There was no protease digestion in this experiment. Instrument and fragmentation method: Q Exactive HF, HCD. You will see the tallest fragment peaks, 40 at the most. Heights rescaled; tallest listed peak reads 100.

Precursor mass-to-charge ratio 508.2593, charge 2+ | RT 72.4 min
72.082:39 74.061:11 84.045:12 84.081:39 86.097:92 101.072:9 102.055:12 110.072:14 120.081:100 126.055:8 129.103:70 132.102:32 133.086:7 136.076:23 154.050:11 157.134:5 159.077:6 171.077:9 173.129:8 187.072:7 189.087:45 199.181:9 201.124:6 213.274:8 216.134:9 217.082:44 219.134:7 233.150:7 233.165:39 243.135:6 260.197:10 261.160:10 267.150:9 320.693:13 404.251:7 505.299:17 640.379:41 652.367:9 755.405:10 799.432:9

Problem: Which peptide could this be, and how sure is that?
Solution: SEFFTGSKL, 0.99

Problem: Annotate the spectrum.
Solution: y1+ (132.10), y2+ (260.20), y4+ (404.25), y5+ (505.30), y6+ (652.37), y7+ (799.43), b2+ (217.08), a2+ (189.09), internal-TG (159.08), internal-SK (216.13), imm. T (74.06), imm. E-H2O (84.05), imm. K-NH3 (84.08), imm. L/I (86.10), imm. E (102.06), imm. F (120.08)

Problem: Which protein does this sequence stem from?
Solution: 45 kDa calcium-binding protein (SDF4, Q9BRK5), residues 343 to 351.

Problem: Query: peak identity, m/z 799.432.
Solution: What appears at m/z 799.432 is y7+, namely the last 7 residues (FFTGSKL), charge 1+.

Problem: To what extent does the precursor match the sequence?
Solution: The calculated m/z equals 508.2584; accordingly, the error equals +1.8 ppm.